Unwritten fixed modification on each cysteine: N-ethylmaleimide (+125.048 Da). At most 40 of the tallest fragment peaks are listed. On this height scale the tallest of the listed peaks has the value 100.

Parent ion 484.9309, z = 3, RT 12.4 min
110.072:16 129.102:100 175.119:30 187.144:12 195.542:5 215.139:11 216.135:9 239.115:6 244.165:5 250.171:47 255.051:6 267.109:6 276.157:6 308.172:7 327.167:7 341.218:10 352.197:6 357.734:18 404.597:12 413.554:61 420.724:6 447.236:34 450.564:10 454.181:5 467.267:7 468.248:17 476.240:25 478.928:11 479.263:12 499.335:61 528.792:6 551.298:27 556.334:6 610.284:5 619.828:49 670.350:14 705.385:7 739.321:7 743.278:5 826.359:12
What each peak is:
y1 +R: 175.12
y4 +PVK: 499.34
y4++: 250.17
y6++ +SK: 357.73
y9++ +EEE: 551.30
y10++ +H: 619.83
y10+++: 413.55
y11++ +T: 670.35
y11+++: 447.24
b2 +LT: 215.14
b3 +H: 352.20
b5 +EE: 610.28
b6 +E: 739.32
b7 +S: 826.36
a2: 187.14
parent-H2O+++: 478.93
int SK: 216.14
int TH: 239.12
int HE: 267.11
H immonium: 110.07
parent-H2O+++ isotope: 479.26
Rank 1: LTHEEESKPVKR (99%)
Modified residues: none
Matched intensity: 64%
Order taken from the database: P9-K11

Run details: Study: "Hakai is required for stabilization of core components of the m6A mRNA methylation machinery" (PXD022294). Source organism: Drosophila melanogaster. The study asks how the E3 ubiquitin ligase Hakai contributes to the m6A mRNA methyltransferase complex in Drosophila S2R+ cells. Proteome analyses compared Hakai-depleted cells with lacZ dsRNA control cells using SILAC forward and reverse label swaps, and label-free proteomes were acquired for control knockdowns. Sample conditions: strain: S2R+; material: cells; genotype: control knockdown (lacZ dsRNA). Digested with trypsin. Recorded with HCD fragmentation (instrument: Q Exactive Plus).